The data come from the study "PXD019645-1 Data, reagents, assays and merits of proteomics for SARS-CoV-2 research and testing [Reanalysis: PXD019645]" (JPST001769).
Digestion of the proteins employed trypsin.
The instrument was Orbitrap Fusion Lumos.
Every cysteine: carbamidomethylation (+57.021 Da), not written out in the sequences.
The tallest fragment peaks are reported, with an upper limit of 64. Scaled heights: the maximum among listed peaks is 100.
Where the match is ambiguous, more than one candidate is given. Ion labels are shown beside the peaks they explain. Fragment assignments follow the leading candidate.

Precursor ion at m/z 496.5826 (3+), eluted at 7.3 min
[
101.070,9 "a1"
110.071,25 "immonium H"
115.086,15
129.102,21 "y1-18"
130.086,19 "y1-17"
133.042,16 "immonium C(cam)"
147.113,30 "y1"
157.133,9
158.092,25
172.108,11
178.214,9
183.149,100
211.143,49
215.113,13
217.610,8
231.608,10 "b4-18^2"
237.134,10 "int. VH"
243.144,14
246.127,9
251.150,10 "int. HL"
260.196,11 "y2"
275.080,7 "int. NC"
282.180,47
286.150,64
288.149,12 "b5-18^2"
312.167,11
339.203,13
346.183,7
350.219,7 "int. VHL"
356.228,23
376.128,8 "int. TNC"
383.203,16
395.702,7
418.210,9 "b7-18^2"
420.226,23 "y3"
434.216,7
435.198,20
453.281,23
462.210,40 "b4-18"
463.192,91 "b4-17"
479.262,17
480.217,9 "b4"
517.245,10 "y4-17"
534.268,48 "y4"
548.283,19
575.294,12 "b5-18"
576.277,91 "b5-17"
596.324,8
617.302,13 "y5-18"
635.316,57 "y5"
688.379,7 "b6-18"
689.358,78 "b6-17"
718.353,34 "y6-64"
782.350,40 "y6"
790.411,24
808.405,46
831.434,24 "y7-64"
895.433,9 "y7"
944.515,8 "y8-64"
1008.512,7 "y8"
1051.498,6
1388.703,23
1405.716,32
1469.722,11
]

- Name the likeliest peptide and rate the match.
  QDVHLLM[Oxidation]TNCIK, 99%

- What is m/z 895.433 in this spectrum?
  The ion y7 gives the peak at m/z 895.433; it corresponds to the last 7 residues (LMTNCIK), charge 1+.

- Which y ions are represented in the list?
  y1, y2, y3, y4, y5, y6, y7 and y8.

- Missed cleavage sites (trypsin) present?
  Missed sites: 0.